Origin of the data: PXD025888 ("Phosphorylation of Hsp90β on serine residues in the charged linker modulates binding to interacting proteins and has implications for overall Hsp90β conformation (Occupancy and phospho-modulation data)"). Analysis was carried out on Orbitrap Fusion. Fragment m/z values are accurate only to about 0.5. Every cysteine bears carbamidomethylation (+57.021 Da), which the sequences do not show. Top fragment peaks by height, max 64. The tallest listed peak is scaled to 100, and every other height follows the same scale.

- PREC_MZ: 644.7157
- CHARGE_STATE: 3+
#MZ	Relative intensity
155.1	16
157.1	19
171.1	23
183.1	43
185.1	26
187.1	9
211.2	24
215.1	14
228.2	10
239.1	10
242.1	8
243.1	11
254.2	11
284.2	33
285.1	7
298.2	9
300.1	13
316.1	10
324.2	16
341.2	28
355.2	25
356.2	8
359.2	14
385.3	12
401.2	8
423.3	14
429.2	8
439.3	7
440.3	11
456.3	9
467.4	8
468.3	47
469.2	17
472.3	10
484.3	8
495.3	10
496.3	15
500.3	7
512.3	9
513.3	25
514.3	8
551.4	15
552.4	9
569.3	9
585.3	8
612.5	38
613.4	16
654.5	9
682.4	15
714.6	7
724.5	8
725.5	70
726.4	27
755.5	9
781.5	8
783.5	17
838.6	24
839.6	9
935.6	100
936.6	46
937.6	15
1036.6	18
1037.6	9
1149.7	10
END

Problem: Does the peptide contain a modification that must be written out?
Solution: Reportable modification: yes; a heavy SILAC label on K18.

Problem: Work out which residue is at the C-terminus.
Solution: Lysine (K).

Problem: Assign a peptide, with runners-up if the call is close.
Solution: GLLALEGELTPILVQMVK(+8)
Posterior probability: 99%

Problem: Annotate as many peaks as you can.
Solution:
y1: 155.1
b2: 171.1
y2: 254.2
b3: 284.2
b4: 355.2
b4 13C: 356.2
y3: 385.3
b5: 468.3
b5 13C: 469.2
y4-H2O: 495.3
y4-NH3: 496.3
y4: 513.3
y4 13C: 514.3
a6: 569.3
y5: 612.5
y5 13C: 613.4
b7: 654.5
y6: 725.5
y6 13C: 726.4
a8: 755.5
b8: 783.5
y7: 838.6
y7 13C: 839.6
y8: 935.6
y8 13C: 936.6
y9: 1036.6
y9 13C: 1037.6
y10: 1149.7

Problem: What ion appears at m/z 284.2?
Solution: The peak at m/z 284.2 comes from b3, that is, the first 3 residues (GLL), charge 1+.